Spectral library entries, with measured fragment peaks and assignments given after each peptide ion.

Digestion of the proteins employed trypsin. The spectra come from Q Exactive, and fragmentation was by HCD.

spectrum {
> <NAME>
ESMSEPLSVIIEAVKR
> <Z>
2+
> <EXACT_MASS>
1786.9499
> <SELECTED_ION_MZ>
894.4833
#Peak m/z	INTENSITY (%)	label
129.102	12
136.075	20
175.118	26	y1
185.128	16
199.071	19	b2-H2O
201.086	9	internal-EA
217.081	17	b2
223.155	12
251.149	15
256.167	9
272.171	9
330.110	19	b3-H2O
417.143	9	b4-H2O
460.252	24
473.321	11	y4
546.184	9	b5-H2O
602.368	11	y5
612.885	25	y11++
672.328	30
715.447	15	y6
718.374	9
719.379	10
743.364	33
828.533	21	y7
832.476	10
842.433	29
843.439	34
885.473	15	parent-H2O++
927.599	13	y8
955.519	30
956.522	41
1014.631	24	y9
1068.608	16
1069.609	28
1224.765	100	y11
1238.708	10
1239.715	21
1402.771	12
1440.837	11	y13
1536.778	12
}
Estimated confidence: almost certain, 99%

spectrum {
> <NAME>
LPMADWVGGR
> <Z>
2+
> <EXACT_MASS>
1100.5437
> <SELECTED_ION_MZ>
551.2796
#Peak m/z	INTENSITY (%)	label
84.045	12
84.081	12
86.097	100	imm(L/I)
101.071	7
102.055	9
104.053	17	imm(M)
110.072	9
120.081	16
122.081	7
127.087	6
129.102	17
136.075	13
143.118	6
147.113	7
153.102	34
157.133	8
159.092	9	imm(W)
175.119	28	y1
183.113	6
183.149	33	a2
187.108	7
187.144	17
201.105	54	internal-PM-CO
201.123	7
211.144	20	b2
215.139	6
229.100	29	internal-PM
251.104	7
288.202	7
289.161	20	y3
300.135	8	internal-PMA
322.155	7
388.229	14	y4
415.163	12	internal-PMAD
494.736	34	y9++
574.308	47	y5
689.333	26	y6
760.372	67	y7
891.411	41	y8
988.471	7	y9
}
Estimated confidence: almost certain, 99%

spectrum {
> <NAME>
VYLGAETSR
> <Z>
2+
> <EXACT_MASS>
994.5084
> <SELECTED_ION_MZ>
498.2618
#Peak m/z	INTENSITY (%)	label
70.066	20
72.081	70	imm(V)
74.061	6	imm(T)
84.045	8	imm(E-H2O)
84.081	13
86.097	58	imm(L/I)
87.056	3
96.907	9
101.071	7
102.055	7	imm(E)
104.053	4
110.072	11
120.081	11
129.102	21
130.086	3
136.065	4
136.076	100	imm(Y)
147.113	3
157.061	7
157.133	4
158.092	3	y1-NH3
166.086	12
175.119	24	y1
203.065	3
203.102	7	internal-ET-CO
217.136	8
231.097	3	internal-ET
235.144	93	a2
249.159	7
263.139	45	b2
294.149	3
318.093	3
363.198	10	y3
416.301	3
492.242	7	y4
530.385	4
563.277	3	y5
620.300	53	y6
733.382	45	y7
896.440	3	y8
}
Estimated confidence: almost certain, 99%

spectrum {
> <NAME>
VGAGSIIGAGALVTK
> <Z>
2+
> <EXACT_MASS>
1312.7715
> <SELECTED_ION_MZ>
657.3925
#Peak m/z	INTENSITY (%)	label
101.071	11
120.081	36
129.102	29	a2
136.075	31
147.113	19	y1
157.097	31	b2
175.119	16
183.113	10
191.117	11
197.128	18
203.121	10
207.112	17
215.139	46
216.097	12	internal-AGS
228.134	12	b3
240.133	14
243.133	11
244.166	32
248.160	21	y2
255.108	13
285.156	11	b4
326.178	11
341.220	15	internal-GALV
347.229	15	y3
354.176	18	b5-H2O
368.193	16
370.206	12
374.240	12
386.203	10
439.267	13
457.277	13
467.259	27	b6-H2O
469.273	11
588.371	15	y6
659.408	16	y7
716.429	100	y8
741.363	18
829.512	76	y9
942.598	21	y10
969.497	13
}
Estimated confidence: almost certain, 99%